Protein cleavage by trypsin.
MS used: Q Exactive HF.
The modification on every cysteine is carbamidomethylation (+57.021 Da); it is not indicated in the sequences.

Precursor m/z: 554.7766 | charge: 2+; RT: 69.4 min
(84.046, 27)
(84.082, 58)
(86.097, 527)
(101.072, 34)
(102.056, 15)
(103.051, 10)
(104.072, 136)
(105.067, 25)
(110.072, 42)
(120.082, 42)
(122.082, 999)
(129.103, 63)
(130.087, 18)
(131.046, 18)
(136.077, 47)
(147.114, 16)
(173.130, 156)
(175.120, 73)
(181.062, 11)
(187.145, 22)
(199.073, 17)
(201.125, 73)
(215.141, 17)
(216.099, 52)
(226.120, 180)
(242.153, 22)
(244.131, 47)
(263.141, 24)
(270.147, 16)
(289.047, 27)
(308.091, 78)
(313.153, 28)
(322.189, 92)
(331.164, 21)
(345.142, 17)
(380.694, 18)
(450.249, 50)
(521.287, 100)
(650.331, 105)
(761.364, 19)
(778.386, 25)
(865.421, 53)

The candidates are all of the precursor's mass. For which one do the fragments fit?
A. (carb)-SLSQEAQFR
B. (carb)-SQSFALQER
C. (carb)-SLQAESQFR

A: (carb)-SLSQEAQFR.

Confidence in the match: fairly confident, 90%
Labelled peaks: y1 at 175.120 | y2 at 322.189 | y3 at 450.249 | y4 at 521.287 | y5 at 650.331 | y6 at 778.386 | y7 at 865.421 | b1 at 131.046 | b2 at 244.131 | b3 at 331.164 | y6-NH3 at 761.364 | y6-H2O++ at 380.694 | b2-H2O at 226.120 | b3-H2O at 313.153 | a1 at 103.051 | internal LS-CO at 173.130 | internal LS at 201.125 | internal SQ at 216.099 | internal SQE at 345.142 | immonium E-H2O at 84.046 | immonium L/I at 86.097 | immonium Q at 101.072 | immonium E at 102.056 | immonium F at 120.082